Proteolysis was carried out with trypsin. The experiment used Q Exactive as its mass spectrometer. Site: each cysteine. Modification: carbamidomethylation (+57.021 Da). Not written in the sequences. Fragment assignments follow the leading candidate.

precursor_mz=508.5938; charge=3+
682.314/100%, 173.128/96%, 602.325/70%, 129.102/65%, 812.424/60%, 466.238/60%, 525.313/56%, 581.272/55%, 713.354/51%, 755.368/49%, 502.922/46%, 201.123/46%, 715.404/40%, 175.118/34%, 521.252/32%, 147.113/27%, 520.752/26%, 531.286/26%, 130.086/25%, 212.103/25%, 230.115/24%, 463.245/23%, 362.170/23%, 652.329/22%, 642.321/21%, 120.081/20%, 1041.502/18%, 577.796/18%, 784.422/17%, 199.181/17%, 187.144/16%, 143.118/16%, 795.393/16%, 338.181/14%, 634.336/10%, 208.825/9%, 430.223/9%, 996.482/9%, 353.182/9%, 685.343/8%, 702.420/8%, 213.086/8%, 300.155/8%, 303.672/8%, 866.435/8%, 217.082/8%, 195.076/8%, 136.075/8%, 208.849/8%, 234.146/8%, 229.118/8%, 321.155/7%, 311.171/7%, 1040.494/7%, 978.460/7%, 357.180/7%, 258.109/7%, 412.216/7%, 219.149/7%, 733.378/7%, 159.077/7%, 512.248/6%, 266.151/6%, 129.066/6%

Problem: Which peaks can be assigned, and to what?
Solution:
175.12 y1
338.18 y2
466.24 y3
581.27 y4
682.31 y5
795.39 y6
866.44 y7
201.12 b2
430.22 b4
321.16 y2-NH3
978.46 y8-NH3
311.17 b3-H2O
412.22 b4-H2O
1041.50 b10-NH3
173.13 a2
502.92 parent-NH3+++
300.16 internal VEA
136.08 Y immonium

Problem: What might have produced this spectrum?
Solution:
  TVQTVEALTDQYR, 99%

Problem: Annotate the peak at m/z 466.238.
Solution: The peak at m/z 466.238 is the ion y3, which here means the last 3 residues (QYR), charge 1+.

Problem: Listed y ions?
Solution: y1, y2, y3, y4, y5, y6 and y7.